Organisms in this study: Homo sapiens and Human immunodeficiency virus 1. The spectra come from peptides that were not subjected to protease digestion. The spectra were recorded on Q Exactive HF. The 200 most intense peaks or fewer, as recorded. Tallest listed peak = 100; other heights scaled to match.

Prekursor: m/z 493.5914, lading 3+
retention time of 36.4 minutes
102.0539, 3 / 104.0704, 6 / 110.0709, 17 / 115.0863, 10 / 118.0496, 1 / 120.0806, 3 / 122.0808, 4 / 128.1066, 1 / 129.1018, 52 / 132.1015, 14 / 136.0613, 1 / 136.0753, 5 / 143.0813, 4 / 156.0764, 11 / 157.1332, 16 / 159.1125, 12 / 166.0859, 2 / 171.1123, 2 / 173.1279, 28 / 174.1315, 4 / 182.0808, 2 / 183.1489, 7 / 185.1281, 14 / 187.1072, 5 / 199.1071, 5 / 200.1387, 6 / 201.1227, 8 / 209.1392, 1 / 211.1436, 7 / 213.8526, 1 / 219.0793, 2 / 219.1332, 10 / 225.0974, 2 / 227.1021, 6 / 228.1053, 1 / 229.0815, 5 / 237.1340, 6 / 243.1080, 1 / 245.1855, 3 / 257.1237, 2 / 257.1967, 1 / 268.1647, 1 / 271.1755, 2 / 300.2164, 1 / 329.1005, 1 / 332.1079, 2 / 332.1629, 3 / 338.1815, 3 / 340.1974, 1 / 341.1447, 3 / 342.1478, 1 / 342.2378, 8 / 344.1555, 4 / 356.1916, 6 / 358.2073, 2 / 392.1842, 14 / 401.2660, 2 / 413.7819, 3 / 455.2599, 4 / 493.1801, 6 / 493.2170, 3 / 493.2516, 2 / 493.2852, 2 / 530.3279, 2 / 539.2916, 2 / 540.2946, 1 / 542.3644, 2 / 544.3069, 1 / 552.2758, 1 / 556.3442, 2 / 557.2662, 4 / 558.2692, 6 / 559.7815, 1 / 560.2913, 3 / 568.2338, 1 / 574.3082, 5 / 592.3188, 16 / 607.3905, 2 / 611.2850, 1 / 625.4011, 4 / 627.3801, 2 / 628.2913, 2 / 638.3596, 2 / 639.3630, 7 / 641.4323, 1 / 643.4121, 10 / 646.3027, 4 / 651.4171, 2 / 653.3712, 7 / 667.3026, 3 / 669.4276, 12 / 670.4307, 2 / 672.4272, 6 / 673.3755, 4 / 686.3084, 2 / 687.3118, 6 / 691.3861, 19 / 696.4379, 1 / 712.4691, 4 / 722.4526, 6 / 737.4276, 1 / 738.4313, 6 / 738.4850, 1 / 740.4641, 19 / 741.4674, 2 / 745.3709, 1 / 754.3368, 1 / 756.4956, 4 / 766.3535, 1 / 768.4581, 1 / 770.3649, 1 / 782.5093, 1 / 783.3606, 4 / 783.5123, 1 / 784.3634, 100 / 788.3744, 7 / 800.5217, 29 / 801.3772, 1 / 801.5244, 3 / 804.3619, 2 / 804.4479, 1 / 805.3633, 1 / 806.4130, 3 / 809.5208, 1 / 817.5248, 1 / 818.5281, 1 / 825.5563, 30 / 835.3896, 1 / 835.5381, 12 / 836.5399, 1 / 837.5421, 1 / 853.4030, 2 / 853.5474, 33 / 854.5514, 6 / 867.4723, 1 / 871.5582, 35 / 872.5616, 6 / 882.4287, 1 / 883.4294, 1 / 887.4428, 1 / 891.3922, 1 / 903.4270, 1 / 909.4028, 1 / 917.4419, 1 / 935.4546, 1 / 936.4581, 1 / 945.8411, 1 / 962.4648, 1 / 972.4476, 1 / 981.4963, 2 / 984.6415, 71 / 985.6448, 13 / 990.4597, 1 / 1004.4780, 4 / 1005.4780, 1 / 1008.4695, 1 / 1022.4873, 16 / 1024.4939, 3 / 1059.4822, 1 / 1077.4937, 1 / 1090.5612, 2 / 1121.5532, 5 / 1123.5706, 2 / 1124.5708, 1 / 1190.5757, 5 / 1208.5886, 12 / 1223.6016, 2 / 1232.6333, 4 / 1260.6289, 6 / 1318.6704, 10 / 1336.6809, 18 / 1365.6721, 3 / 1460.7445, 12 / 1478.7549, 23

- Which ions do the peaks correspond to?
  102.05 immonium E, 110.07 immonium H, 115.09 a2, 132.10 y1, 143.08 b2, 201.12 y2-H2O, 219.13 y2, 271.18 b3, 332.11 internal SED, 338.18 y3-H2O, 340.20 b4-H2O, 356.19 y3, 358.21 b4, 455.26 y4, 544.31 b6, 552.28 y10-H2O(2+), 574.31 y5-H2O, 592.32 y5, 673.38 y6-H2O, 691.39 y6, 770.36 b8-H2O, 788.37 b8, 806.41 y7, 887.44 b9, 917.44 y8-H2O, 935.45 y8, 936.46 y8 M+1, 1004.48 y9-H2O, 1005.48 y9-H2O M+1, 1022.49 y9, 1024.49 b10, 1121.55 y10, 1123.57 b11, 1124.57 b11 M+1, 1190.58 y11-H2O, 1208.59 y11, 1232.63 a12, 1260.63 b12, 1318.67 y12-H2O, 1336.68 y12, 1478.75 parent

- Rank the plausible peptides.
  AAKSVSEDVHVHSL (99%)

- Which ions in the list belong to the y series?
  y1, y2, y3, y4, y5, y6, y7, y8, y9, y10, y11 and y12.

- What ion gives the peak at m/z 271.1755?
  At m/z 271.1755: b3, corresponding to the first 3 residues (AAK), charge 1+.